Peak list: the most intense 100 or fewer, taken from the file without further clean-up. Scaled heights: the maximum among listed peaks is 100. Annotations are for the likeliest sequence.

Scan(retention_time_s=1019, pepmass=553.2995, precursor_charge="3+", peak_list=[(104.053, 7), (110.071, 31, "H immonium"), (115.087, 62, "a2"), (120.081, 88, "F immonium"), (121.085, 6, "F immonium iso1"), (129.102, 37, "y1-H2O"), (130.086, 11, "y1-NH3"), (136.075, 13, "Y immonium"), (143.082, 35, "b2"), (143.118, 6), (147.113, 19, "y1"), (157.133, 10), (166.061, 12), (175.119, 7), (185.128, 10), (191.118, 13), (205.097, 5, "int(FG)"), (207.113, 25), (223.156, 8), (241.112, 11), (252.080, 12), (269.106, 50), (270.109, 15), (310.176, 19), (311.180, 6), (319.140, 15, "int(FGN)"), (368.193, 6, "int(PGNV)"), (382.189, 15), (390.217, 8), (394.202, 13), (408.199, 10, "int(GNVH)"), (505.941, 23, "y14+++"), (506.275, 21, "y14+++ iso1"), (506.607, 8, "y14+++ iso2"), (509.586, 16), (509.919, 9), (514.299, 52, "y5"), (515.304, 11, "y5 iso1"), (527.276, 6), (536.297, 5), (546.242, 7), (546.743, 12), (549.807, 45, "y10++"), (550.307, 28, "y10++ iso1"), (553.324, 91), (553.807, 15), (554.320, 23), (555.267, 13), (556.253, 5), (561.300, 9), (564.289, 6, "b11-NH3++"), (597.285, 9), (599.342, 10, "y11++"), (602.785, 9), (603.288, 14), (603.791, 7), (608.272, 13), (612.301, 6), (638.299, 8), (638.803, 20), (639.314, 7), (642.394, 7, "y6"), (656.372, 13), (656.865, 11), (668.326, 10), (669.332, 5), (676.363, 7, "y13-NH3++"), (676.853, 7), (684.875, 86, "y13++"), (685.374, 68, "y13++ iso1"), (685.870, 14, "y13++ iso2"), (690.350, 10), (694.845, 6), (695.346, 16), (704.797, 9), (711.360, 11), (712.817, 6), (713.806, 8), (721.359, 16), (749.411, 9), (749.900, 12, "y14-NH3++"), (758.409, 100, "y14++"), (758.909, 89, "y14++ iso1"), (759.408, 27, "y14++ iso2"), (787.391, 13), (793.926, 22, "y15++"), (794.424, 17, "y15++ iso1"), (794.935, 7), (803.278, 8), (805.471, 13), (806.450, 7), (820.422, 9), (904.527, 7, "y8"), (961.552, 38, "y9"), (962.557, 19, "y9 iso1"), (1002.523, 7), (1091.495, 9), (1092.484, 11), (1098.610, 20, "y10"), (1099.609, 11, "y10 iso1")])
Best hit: AAFGNVHGVYKPGNVK, 0.99
Chemical formula: C76H116N22O20 | Precursor error: +1.8 ppm | Source protein: Fructose-bisphosphate aldolase (Celly_0650, F0RB83) | Protein positions: 217-232 | Precursor neutral mass: 1656.877 Da | Stretches of unproven order: G4-N5, V9-Y10, P12-V15

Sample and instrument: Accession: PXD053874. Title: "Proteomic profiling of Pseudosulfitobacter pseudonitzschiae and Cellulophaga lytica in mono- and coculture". The study covers Cellulophaga lytica and Pseudosulfitobacter pseudonitzschiae. Experimental condition: material: cells from agar colonies; medium: RMAR agar (1.2% agar). Proteins were digested with trypsin. Mass spectrometer Orbitrap Exploris 480, fragmentation HCD.